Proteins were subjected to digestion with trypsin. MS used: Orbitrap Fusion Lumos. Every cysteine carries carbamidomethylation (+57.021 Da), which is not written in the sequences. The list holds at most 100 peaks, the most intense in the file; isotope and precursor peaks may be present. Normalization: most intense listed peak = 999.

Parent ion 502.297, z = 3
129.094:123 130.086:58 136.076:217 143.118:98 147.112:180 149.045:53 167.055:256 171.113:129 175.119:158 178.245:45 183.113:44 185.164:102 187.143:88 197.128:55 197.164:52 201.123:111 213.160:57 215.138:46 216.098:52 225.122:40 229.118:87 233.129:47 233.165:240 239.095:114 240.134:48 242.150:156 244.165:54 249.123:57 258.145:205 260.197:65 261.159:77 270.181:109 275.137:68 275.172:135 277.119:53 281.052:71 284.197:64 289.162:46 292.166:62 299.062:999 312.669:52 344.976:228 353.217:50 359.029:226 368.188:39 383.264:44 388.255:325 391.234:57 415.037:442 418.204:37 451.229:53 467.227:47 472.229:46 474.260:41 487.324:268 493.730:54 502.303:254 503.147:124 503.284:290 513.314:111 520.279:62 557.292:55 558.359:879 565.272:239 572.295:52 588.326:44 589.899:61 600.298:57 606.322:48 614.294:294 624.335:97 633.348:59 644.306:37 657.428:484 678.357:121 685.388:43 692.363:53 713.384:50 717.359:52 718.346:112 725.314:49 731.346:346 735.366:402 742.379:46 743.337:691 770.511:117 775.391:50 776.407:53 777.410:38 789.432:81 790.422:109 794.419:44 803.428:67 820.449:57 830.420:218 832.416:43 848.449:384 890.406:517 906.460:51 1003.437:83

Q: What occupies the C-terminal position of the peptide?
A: Lysine, symbol K.

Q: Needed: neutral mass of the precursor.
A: Neutral mass: 1503.869 Da; formula: (m/z − 1.00728) × 3.

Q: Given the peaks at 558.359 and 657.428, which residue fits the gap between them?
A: The gap amounts to 99.069; the matching residue is valine (V) at residue mass 99.068.

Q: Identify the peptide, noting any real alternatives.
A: YKVESQLVAVLQK (prob. 99%)

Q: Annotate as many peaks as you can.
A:
ion	m/z
y1-NH3	130.086
Imm-Y	136.076
y1	147.112
y4 2+	244.165
y2-NH3	258.145
VAV internal	270.181
b2-NH3	275.137
y2	275.172
LVA internal	284.197
b2	292.166
b6 2+	368.188
LVAV internal	383.264
y3	388.255
b3	391.234
b8 2+	474.260
y4	487.324
b4	520.279
y5	558.359
y6	657.428
b6-H2O	717.359
b6-NH3	718.346
b6	735.366
y7	770.511
b7	848.449
Another precursor seems to contribute: TGRPGFDVIFENR [z=3] - y1 175.119, y2 289.162, y3 418.204, y4 565.272, y5 678.357, b7 731.346, b8 830.420